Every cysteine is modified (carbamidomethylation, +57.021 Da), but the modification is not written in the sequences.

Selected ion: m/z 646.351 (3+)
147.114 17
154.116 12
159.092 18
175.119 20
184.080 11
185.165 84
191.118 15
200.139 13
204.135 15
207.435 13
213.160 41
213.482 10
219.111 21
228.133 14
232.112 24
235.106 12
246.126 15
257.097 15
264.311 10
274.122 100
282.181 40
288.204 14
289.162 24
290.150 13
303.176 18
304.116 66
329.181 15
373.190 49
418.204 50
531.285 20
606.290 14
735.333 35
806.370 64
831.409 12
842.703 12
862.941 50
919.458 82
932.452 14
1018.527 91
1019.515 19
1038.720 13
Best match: LVLIRHGESTWNLENR 90%
Intensity explained: 28%
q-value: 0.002
Neutral mass: 1936.031 Da
Residues whose order the peaks leave open: L1-V2, L3-S9, W11-N12
Matched peaks: 159.092 imm W, 175.119 y1, 185.165 a2, 213.160 b2, 289.162 y2, 418.204 y3, 531.285 y4, 831.409 y6, 862.941 y14^2, 932.452 y7
Probable second peptide in the scan: LCVIAECGELK [z=2] - 147.114 y1, 274.122 b2, 373.190 b3, 606.290 y5, 735.333 y6, 806.370 y7, 919.458 y8, 1018.527 y9

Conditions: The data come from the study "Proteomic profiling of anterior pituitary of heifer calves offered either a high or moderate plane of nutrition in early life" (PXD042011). The sample material stems from Bos taurus. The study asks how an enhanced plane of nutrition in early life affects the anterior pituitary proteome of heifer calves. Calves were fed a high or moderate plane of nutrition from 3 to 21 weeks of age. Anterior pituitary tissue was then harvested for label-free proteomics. Proteolysis was carried out with trypsin. Which instrument and fragmentation? Q Exactive HF and HCD.